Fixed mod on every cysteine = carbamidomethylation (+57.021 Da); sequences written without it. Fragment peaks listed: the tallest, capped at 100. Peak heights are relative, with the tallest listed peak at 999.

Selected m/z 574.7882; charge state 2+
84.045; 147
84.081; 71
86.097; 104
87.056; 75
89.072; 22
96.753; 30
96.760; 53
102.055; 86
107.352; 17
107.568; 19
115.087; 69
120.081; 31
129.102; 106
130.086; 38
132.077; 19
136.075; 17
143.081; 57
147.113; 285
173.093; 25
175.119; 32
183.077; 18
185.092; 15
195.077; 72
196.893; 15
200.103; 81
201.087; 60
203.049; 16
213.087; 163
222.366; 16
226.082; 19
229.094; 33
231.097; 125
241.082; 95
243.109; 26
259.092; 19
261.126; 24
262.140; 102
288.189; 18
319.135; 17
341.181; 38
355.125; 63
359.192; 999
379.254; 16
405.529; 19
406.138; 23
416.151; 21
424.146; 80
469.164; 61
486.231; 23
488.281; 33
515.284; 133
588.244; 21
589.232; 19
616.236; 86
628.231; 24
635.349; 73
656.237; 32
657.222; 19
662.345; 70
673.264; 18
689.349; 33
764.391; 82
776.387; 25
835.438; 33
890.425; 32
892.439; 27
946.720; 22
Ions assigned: 175.12 y1, 488.28 y4, 635.35 y5, 764.39 y6, 143.08 b2, 115.09 a2, 84.05 immonium E-H2O, 86.10 immonium L/I, 87.06 immonium N, 102.06 immonium E, 120.08 immonium F
Match: AANQEFLAER
Probability correct: 0.90
Modified residues: none | Elemental formula: C49H77N15O17 | Mass error: -0.3 ppm | Matched intensity: 18% | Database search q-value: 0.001 | Protein: BRO1 domain-containing protein (TRIADDRAFT_38299, B3S8N5) | Protein positions: 630-639
Apparently also in the isolation window: EENNFGVPDK [z=2] - 147.11 y1, 259.09 b2, 262.14 y2, 359.19 y3, 515.28 y5, 662.35 y6, 776.39 y7

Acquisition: The sample analysed here came from Trichoplax sp. H2. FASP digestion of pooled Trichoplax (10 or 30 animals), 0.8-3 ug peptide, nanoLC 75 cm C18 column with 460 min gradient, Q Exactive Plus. Experimental condition: material: whole animals. Proteins were cut into peptides with trypsin. Fragmentation was done with HCD.